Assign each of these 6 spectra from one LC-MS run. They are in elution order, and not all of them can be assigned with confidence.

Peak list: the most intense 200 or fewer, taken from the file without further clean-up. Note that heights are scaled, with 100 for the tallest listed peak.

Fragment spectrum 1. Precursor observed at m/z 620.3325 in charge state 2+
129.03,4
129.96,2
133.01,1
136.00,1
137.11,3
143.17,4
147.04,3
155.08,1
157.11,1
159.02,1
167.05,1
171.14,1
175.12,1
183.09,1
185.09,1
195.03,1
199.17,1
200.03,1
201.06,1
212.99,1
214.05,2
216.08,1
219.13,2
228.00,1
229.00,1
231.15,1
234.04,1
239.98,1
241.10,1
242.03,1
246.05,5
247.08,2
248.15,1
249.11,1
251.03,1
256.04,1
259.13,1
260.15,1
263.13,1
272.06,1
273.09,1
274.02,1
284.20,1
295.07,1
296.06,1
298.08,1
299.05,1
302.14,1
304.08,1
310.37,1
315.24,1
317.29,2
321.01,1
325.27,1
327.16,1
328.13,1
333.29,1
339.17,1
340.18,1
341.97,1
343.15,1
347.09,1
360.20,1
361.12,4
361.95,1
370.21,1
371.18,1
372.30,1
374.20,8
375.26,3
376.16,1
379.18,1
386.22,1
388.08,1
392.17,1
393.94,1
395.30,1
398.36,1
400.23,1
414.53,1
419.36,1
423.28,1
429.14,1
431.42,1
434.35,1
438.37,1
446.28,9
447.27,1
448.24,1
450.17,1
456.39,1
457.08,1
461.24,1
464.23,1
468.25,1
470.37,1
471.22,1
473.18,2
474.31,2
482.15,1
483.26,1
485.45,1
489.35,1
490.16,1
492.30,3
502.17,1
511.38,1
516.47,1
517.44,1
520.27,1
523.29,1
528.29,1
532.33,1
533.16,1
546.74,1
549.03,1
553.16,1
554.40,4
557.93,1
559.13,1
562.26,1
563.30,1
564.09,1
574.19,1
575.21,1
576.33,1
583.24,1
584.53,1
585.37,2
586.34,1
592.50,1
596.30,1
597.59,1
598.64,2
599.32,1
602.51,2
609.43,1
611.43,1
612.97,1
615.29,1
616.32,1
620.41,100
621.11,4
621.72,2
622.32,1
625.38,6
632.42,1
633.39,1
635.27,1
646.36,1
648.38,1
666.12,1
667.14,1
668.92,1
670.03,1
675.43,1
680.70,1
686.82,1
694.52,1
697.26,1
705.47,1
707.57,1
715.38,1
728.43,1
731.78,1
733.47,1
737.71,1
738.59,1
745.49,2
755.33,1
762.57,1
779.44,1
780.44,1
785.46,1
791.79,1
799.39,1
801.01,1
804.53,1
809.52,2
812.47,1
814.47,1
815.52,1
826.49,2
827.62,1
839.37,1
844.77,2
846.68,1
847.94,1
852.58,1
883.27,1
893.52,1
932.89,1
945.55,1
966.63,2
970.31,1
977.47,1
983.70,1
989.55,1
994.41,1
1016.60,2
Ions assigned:
m/z 133.01: a1
m/z 137.11: y1-H2O
m/z 155.08: y1
m/z 246.05: a2
m/z 274.02: b2
m/z 360.20: a3
m/z 370.21: b3-H2O
m/z 371.18: b3-NH3
m/z 388.08: b3
m/z 474.31: a4
m/z 483.26: y4
m/z 502.17: b4
m/z 554.40: y5
m/z 611.43: p-H2O^2
m/z 615.29: b5
m/z 625.38: y6
m/z 852.58: y8
m/z 966.63: y9
Possible sequences:
- C[Carbamidomethyl]LNNLAASQLK[Label:13C(6)15N(2)]: confident, 99%
Modified residues: carbamidomethylation on C1 and a heavy SILAC label on K11; Precursor error: -2.3 ppm; From protein: Peptidyl-prolyl cis-trans isomerase FKBP8 (FKBP8, Q14318)

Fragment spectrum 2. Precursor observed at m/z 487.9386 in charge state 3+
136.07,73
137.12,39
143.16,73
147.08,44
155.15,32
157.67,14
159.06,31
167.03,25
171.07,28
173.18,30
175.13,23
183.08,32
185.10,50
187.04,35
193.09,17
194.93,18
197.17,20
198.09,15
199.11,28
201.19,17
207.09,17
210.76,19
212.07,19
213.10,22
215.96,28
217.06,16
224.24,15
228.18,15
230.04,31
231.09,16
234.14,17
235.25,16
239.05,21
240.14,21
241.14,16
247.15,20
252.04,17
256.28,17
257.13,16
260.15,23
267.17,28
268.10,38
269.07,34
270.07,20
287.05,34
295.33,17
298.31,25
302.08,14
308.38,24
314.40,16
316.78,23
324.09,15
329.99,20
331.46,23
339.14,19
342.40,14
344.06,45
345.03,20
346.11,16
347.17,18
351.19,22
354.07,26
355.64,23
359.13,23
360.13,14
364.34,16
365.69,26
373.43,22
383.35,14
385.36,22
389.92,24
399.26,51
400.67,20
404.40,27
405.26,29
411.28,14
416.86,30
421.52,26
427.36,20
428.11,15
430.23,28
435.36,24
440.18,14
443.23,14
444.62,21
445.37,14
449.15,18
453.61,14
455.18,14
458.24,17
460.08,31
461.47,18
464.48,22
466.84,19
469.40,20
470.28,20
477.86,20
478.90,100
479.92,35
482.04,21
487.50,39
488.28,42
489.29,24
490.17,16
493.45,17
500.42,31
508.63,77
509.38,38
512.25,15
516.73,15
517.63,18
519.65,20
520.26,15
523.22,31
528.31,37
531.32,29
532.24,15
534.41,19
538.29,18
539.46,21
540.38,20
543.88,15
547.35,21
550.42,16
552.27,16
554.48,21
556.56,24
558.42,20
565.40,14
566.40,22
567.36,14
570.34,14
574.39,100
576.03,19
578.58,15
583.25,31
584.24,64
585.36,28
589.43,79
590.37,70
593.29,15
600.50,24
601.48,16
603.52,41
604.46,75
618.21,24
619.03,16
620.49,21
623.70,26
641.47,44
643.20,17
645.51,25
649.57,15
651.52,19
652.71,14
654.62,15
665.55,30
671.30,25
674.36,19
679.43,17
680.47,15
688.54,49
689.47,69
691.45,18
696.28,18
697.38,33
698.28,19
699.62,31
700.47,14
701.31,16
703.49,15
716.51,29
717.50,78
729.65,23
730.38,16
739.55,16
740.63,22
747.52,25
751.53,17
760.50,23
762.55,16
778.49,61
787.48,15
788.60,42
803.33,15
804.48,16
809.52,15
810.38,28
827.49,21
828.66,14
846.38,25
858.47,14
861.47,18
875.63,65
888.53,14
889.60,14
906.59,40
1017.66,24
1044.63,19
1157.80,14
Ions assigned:
m/z 185.10: y1
m/z 199.11: b2-NH3
m/z 298.31: y2
m/z 389.92: y6^2
m/z 399.26: y3
m/z 411.28: b7^2 or b4-NH3
m/z 528.31: y4
m/z 538.29: b5-H2O
m/z 574.39: y9^2
m/z 583.25: b10^2
m/z 641.47: y5
m/z 778.49: y6
m/z 906.59: y7
Possible sequences:
- NTVLQQHLETLR[Label:13C(6)15N(4)]: confident, 99%
Modified residues: a heavy SILAC label on R12; Precursor error: -2.4 ppm; From protein: High mobility group protein 20A (HMG20A, Q9NP66)

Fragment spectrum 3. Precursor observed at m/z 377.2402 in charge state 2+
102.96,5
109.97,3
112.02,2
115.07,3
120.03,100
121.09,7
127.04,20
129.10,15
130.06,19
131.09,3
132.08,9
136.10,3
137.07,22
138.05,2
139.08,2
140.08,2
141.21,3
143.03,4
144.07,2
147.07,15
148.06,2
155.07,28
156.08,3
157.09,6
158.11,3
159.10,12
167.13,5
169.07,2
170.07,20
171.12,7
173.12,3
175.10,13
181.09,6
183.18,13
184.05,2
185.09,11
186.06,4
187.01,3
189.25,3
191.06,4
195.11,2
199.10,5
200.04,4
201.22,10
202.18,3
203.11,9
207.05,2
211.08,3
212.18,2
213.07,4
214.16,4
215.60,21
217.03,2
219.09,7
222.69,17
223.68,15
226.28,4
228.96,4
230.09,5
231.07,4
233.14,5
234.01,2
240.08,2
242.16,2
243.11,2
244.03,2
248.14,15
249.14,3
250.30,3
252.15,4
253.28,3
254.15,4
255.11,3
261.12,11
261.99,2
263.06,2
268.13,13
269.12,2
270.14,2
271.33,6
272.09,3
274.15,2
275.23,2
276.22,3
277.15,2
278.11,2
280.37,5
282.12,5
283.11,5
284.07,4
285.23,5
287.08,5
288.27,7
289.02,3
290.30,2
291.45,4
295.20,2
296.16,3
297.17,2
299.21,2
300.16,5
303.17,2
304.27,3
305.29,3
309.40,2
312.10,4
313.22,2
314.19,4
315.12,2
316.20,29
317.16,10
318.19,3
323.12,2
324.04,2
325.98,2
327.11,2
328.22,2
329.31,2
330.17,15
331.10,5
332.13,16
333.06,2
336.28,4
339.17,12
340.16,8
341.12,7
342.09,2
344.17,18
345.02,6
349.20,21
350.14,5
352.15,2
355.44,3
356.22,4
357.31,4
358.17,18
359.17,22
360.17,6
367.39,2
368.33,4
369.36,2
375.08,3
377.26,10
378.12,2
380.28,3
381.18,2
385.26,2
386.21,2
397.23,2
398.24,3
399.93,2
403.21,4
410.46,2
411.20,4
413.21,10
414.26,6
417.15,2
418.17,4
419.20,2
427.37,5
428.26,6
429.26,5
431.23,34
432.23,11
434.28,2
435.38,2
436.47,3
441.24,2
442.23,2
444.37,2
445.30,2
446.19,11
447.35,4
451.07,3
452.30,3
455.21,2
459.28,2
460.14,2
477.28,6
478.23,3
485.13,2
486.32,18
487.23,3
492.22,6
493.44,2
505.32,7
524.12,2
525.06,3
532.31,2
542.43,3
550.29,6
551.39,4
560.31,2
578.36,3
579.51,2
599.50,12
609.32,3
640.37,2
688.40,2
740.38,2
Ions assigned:
m/z 120.03: immonium F
m/z 127.04: a2
m/z 137.07: b2-H2O or y1-H2O
m/z 155.07: b2 or y1
m/z 268.13: b3 or y2
m/z 339.17: y3
m/z 486.32: y4
m/z 487.23: y4 isotope
Possible sequences:
- GPIFALK[Label:13C(6)15N(2)]: confident, 98%
Modified residues: a heavy SILAC label on K7; Precursor error: -2.3 ppm

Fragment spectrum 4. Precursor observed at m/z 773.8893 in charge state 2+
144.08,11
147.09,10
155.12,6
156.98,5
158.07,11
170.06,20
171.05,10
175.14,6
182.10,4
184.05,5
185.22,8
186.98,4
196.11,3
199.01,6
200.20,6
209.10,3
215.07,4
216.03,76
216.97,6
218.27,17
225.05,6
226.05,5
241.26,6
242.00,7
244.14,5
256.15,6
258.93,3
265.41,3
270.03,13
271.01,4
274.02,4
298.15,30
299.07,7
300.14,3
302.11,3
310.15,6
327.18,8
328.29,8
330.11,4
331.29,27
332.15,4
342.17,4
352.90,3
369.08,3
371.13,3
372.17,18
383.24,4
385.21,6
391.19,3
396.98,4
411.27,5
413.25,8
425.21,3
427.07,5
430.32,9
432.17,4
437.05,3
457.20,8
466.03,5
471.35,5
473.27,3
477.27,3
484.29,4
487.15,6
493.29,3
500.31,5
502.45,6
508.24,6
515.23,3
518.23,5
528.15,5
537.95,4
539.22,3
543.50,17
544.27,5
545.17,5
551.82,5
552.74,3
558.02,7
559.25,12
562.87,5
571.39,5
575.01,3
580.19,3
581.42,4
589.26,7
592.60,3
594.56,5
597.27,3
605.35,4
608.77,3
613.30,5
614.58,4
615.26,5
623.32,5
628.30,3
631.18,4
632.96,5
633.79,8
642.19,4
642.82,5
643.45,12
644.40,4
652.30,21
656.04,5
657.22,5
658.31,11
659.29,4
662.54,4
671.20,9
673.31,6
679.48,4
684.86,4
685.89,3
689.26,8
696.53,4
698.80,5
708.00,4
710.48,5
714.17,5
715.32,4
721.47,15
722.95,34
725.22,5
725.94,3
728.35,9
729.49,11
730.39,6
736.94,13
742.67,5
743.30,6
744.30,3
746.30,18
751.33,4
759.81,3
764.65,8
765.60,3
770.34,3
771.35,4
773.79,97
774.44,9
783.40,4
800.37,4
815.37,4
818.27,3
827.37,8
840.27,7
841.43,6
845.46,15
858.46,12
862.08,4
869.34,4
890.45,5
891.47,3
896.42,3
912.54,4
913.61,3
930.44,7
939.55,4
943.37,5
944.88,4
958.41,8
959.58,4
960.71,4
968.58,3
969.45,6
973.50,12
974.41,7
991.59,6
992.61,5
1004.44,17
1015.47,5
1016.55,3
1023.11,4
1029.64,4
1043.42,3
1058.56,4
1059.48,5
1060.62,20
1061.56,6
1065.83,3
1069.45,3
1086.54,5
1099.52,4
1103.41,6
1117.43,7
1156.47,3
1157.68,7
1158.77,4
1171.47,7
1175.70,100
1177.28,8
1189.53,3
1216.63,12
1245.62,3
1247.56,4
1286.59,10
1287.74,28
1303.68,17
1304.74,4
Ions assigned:
m/z 147.09: y1
m/z 216.03: a1
m/z 218.27: y2
m/z 244.14: b1
m/z 331.29: y3
m/z 372.17: b2
m/z 430.32: y4
m/z 543.50: y5
m/z 559.25: b9^2
m/z 652.30: y12^2
m/z 658.31: y6
m/z 659.29: y6 isotope
m/z 671.20: b5-H2O
m/z 689.26: b5
m/z 729.49: y7
m/z 730.39: y7 isotope
m/z 858.46: y8
m/z 973.50: y9
m/z 974.41: y9 isotope
m/z 1004.44: b8
m/z 1060.62: y10
m/z 1061.56: y10 isotope
m/z 1175.70: y11
m/z 1216.63: b10
m/z 1303.68: y12
m/z 1304.74: y12 isotope
Possible sequences:
- [Carbamidomethyl]-WKDSDEADLVLAK: fairly confident, 85%
- another sequence or form: doubtful, 15%
Modified residues: carbamidomethylation on the N-terminus; Precursor error: -2.2 ppm; From protein: Chromobox protein homolog 3 (CBX3, Q13185)

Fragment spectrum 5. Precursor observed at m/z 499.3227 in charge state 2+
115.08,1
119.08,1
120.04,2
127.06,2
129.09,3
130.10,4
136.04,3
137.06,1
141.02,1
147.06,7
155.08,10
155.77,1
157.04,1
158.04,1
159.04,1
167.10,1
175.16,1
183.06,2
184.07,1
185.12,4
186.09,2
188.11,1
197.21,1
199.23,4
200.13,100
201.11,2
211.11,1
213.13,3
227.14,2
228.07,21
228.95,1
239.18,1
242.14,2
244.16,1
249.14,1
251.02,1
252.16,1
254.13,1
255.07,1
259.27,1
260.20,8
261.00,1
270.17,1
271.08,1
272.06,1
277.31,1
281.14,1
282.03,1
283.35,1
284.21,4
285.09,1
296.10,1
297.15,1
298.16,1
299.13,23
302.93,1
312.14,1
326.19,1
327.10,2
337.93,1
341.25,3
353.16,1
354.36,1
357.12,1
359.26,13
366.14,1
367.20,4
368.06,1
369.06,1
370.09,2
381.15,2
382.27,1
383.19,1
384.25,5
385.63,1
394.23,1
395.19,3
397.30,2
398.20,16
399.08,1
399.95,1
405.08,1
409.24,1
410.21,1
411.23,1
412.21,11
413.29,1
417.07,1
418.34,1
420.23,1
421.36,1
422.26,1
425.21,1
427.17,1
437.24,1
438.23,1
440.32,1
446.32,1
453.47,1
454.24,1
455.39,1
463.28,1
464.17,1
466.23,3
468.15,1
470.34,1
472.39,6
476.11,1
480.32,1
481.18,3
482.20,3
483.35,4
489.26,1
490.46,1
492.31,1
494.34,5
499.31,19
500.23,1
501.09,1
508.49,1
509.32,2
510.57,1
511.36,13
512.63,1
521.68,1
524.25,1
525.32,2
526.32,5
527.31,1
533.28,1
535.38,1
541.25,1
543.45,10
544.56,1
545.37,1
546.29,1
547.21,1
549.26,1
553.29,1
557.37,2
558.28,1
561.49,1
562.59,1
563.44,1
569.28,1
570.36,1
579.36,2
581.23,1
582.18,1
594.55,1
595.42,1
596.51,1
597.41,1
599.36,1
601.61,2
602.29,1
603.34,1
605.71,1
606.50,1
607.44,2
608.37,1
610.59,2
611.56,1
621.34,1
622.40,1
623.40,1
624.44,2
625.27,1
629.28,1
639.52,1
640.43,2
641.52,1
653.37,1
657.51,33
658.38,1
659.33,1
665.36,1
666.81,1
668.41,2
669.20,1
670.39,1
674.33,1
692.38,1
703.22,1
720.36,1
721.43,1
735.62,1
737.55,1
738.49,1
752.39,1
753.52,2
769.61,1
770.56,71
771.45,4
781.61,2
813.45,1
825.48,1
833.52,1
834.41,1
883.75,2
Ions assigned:
m/z 129.09: y1-H2O
m/z 130.10: y1-NH3
m/z 147.06: y1
m/z 200.13: a2
m/z 228.07: b2
m/z 260.20: y2
m/z 359.26: y3
m/z 472.39: y4
m/z 509.32: b5-NH3
m/z 526.32: b5
m/z 527.31: b5 isotope
m/z 543.45: y5
m/z 544.56: y5 isotope
m/z 640.43: y6-NH3
m/z 641.52: y6-NH3 isotope
m/z 657.51: y6
m/z 658.38: y6 isotope
m/z 753.52: y7-NH3
m/z 770.56: y7
m/z 771.45: y7 isotope
Possible sequences:
- [Carbamidomethyl]-GLLNAIVIK: leaning, 65%
- another sequence or form: doubtful, 35%

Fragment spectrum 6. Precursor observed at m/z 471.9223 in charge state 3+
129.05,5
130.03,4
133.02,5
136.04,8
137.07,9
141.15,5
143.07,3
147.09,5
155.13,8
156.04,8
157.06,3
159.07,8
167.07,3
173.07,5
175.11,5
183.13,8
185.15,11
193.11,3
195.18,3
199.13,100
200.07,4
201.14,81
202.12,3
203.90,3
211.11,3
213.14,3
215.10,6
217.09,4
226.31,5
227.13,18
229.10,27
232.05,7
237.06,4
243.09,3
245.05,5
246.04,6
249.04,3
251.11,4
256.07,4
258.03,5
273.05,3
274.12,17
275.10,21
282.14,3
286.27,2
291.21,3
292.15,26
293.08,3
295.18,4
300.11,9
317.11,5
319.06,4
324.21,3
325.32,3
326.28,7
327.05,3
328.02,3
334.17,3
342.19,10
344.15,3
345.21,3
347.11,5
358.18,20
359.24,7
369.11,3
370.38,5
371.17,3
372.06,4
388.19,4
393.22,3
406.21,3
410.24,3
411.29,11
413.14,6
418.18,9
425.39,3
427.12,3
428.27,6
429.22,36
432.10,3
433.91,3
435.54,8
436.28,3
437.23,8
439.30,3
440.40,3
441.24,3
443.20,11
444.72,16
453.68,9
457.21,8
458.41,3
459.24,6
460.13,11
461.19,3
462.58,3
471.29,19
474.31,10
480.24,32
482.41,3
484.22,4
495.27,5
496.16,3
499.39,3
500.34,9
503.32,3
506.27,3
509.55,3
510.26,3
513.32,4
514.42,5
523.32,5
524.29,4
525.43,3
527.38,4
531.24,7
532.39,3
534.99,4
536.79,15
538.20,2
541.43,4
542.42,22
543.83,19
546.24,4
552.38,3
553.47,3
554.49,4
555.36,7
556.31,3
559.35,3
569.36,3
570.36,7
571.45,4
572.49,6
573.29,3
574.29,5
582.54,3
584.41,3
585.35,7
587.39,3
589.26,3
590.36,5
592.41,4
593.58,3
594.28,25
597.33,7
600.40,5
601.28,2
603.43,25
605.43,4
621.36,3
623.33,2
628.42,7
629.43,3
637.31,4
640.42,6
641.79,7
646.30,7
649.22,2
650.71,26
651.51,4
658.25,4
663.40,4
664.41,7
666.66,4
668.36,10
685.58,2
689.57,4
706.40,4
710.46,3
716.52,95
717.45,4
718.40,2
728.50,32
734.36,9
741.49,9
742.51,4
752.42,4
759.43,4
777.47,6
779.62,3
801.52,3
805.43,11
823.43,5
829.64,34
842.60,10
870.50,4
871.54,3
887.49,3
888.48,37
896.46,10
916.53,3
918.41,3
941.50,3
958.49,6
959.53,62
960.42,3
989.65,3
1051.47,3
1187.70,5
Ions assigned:
m/z 137.07: y1-H2O
m/z 155.13: y1
m/z 199.13: a2
m/z 227.13: b2
m/z 274.12: y2-H2O
m/z 275.10: y2-NH3
m/z 292.15: y2
m/z 342.19: b3
m/z 411.29: y3-H2O
m/z 429.22: y3
m/z 444.72: y6^2
m/z 480.24: y7^2
m/z 536.79: y8^2
m/z 542.42: y4
m/z 594.28: y9^2
m/z 650.71: y10^2
m/z 668.36: b6-H2O
m/z 728.50: y5
m/z 888.48: y6
m/z 959.53: y7
m/z 960.42: y7 isotope
m/z 1187.70: y9
Possible sequences:
- LLDIAC[Carbamidomethyl]WIHHK[Label:13C(6)15N(2)]: confident, 99%
Modified residues: carbamidomethylation on C6 and a heavy SILAC label on K11; Precursor error: -1.9 ppm; From protein: Cathepsin D (CTSD, P07339)

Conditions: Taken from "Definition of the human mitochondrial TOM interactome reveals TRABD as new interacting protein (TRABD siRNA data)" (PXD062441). Organism of origin: Homo sapiens. Experimental condition: strain: HEK293 Flp-In T-REx; material: whole cell lysate; medium: SILAC DMEM high glucose with 10% dialyzed FBS; time: 72 h after siRNA transfection; silac mix: TRABD siRNA versus non-targeting siRNA. Cleavage enzyme: trypsin. Fragment spectra were generated by HCD and measured on Orbitrap Ascend. Fragment masses are of low resolution, good to about 0.5 m/z.